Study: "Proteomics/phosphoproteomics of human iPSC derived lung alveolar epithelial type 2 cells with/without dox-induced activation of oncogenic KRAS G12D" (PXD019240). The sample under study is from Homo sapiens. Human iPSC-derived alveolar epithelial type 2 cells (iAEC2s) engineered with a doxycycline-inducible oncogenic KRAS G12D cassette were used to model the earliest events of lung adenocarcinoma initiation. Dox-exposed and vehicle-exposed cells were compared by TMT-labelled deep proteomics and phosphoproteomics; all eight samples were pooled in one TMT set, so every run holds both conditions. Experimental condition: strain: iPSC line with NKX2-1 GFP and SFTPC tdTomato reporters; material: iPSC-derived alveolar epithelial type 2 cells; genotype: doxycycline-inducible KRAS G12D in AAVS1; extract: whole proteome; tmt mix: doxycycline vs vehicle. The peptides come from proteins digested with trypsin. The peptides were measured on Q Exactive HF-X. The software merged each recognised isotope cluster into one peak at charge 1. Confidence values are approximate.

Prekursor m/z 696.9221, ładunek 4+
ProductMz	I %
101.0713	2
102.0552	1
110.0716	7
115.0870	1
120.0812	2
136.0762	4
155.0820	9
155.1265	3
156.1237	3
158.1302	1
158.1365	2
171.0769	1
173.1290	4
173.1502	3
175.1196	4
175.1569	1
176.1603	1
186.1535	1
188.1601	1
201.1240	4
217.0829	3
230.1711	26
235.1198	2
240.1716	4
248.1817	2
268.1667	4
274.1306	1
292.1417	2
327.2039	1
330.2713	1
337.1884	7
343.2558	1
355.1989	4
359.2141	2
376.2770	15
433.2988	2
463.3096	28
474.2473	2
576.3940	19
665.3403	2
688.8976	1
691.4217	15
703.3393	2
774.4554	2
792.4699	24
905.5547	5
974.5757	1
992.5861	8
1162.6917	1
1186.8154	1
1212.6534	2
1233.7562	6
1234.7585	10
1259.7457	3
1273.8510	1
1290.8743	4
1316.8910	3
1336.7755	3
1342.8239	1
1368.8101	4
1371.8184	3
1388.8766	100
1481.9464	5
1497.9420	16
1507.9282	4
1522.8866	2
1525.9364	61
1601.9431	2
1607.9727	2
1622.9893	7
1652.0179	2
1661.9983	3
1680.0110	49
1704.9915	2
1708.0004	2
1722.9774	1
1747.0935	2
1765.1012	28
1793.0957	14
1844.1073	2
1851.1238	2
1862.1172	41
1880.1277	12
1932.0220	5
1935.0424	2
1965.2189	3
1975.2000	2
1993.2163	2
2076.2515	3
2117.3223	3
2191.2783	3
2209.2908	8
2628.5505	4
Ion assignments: 376.28 = y1+ +K[TMT6plex]; 463.31 = y2+ +S; 576.39 = y3+ +L; 691.42 = y4+ +D; 792.47 = y5+ +T; 905.55 = y6+ +I; 992.59 = y7+ +S; 1162.69 = y9+ +GI; 1259.75 = y10+ +P; 359.21 = b1+ +[TMT6plex]-E; 1186.82 = b4+ +K[TMT6plex]IK[TMT6plex]; 1273.85 = b5+ +S; 1388.88 = b6+ +D; 1525.94 = b7+ +H; 1622.99 = b8+ +P; 1680.01 = b9+ +G; 1793.10 = b10+ +I; 1880.13 = b11+ +S; 1993.22 = b12+ +I; 2209.29 = b14+ +TD; 774.46 = y5-H2O+; 974.58 = y7-H2O+; 1507.93 = b7-H2O+; 1662.00 = b9-H2O+; 1862.12 = b11-H2O+; 1975.20 = b12-H2O+; 2076.25 = b13-H2O+; 2191.28 = b14-H2O+; 1497.94 = a7+; 1652.02 = a9+; 1765.10 = a10+; 1965.22 = a12+; 155.08 = PG internal; 173.13 = IS-CO internal; 201.12 = IS internal; 217.08 = TD internal; 235.12 = HP internal; 268.17 = PGI internal; 292.14 = HPG internal; 355.20 = PGIS internal; 102.06 = imm. E; 110.07 = imm. H; 230.17 = cleaved tag
Best match: [TMT6plex]-EK[TMT6plex]IK[TMT6plex]SDHPGISITDLSK[TMT6plex], probability 99%
Modified residues: a TMT 6/10/11-plex tag on the N-terminus, a TMT 6/10/11-plex tag on K2, a TMT 6/10/11-plex tag on K4 and a TMT 6/10/11-plex tag on K17
Molecular formula: C113[13C]16H218N26[15N]4O36
Matched intensity: 81%
Bonds covered: 14 of 16
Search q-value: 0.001
Order not shown by the fragments: K2-K4